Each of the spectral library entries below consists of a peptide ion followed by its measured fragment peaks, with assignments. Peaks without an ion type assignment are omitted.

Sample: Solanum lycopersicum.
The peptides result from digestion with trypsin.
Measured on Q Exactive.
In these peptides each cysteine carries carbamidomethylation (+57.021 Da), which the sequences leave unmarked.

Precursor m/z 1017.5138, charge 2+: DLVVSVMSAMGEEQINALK
129.102 101 y1-H2O
130.086 94 y1-NH3
147.113 144 y1
187.108 82 internal VS
201.124 263 a2
229.118 998 b2
260.197 105 y2
268.165 158 internal VVS-H2O
286.175 78 internal VVS
299.172 95 internal INA
318.148 43 internal SVM
328.187 999 b3
331.234 135 y3
427.256 250 b4
445.277 354 y4
496.277 676 b5-H2O
514.291 170 b5
558.364 146 y5
595.346 283 b6-H2O
613.358 49 b6
686.423 94 y6
744.391 46 b7
815.464 188 y7
944.507 47 y8
1001.526 789 y9
1132.566 450 y10
1203.597 290 y11
1290.637 589 y12
1404.651 44 y13-NH3
1421.677 622 y13
1520.757 110 y14
1607.778 290 y15
Confidence in the match: 0.99

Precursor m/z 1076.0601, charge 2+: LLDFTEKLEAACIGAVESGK
129.103 450 y1-H2O
199.181 283 a2
291.167 999 y3
342.203 224 b3
420.209 376 y4
647.339 468 y7
920.446 297 y9
991.484 423 y10
1062.523 345 y11
1191.567 331 y12
1304.648 820 y13
1432.748 310 y14
Confidence in the match: 0.90

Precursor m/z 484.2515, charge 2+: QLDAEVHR
110.072 343 imm. H
159.076 72 internal DA-CO
175.119 651 y1
187.072 62 internal DA
214.154 361 a2
224.139 219 b2-H2O
225.123 264 b2-NH3
306.168 87 y5++
312.179 345 y2
339.168 204 b3-H2O
340.151 274 b3-NH3
363.679 79 y6++
411.247 487 y3
475.247 462 precursor-H2O++
475.742 245 precursor-NH3++
539.245 90 b5-H2O
540.293 347 y4
611.326 741 y5
638.317 68 b6-H2O
708.342 70 y6-H2O
709.336 72 y6-NH3
726.353 999 y6
839.446 77 y7
Confidence in the match: 0.99

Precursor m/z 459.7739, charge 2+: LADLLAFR
120.081 227 imm. F
157.133 584 a2
158.093 56 y1-NH3
175.119 351 y1
185.129 361 b2
201.123 76 internal DL-CO
227.176 47 internal LL
229.117 57 internal DL
300.154 383 b3
305.161 170 y2-NH3
342.202 71 internal DLL
393.224 289 y3
506.309 421 y4
619.393 532 y5
734.420 999 y6
805.459 630 y7
Confidence in the match: 0.99

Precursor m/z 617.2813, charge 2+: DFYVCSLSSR
120.081 188 imm. F
133.043 63 imm. C(cam)
136.076 907 imm. Y
158.093 19 y1-NH3
175.119 130 y1
201.122 18 internal SL
235.108 768 a2
263.103 494 b2
332.156 59 y3-NH3
349.182 92 y3
355.167 20 y6++
426.167 152 b3
462.268 33 y4
549.302 230 y5
691.321 30 y6-H2O
692.310 33 y6-NH3
709.330 999 y6
808.397 606 y7
971.462 410 y8
Confidence in the match: 0.99